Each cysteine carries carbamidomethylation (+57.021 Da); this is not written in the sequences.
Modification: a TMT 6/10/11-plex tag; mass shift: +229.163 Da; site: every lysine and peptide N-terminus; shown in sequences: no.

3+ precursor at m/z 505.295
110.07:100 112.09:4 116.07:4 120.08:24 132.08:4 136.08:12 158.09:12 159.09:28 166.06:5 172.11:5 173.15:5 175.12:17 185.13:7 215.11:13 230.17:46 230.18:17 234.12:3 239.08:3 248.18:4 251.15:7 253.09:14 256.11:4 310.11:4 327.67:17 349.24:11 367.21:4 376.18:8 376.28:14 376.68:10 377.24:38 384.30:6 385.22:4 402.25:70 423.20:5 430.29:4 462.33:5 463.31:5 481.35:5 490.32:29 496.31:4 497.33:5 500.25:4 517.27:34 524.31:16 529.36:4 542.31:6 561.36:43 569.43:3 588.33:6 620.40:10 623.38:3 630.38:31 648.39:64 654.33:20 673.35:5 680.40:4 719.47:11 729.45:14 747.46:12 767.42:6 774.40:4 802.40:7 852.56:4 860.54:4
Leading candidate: FLASVLHN[Deamidated]GLGR
Confidence: high
Modified residues: deamidation on N8 | Backbone bonds with an ion: 9 of 11 | Source protein: Large ribosomal subunit protein mL43 (MRPL43, Q8N983) | Residues: 10-21 | Precursor neutral mass: 1512.863 Da
Fragment ions: y1 +R = 175.12, y4 +GLG = 402.25, y5 +N[Deamidated] = 517.27, y6 +H = 654.33, y6(2+) = 327.67, y7 +L = 767.42, b1 +F = 377.24, b2 +L = 490.32, b3 +A = 561.36, b4 +S = 648.39, b5 +V = 747.46, b6 +L = 860.54, y1-NH3 = 158.09, y2-NH3 = 215.11, y4-NH3 = 385.22, y5-NH3 = 500.25, b4-H2O = 630.38, b5-H2O = 729.45, a1 = 349.24, a2 = 462.33, a4 = 620.40, a5 = 719.47, int(LA) = 185.13, int(LH) = 251.15, int(HN[Deamidated]) = 253.09, int(HN[Deamidated]G) = 310.11, int(LHN[Deamidated]G) = 423.20, H immonium = 110.07, R-NH3 immonium = 112.09, F immonium = 120.08, cleaved tag = 230.17

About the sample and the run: The sample is from Homo sapiens. Conditions of this sample: run type: fraction series; material: cells; fraction: 8. Digestion was done with trypsin. Run on Q Exactive HF, fragmented with HCD.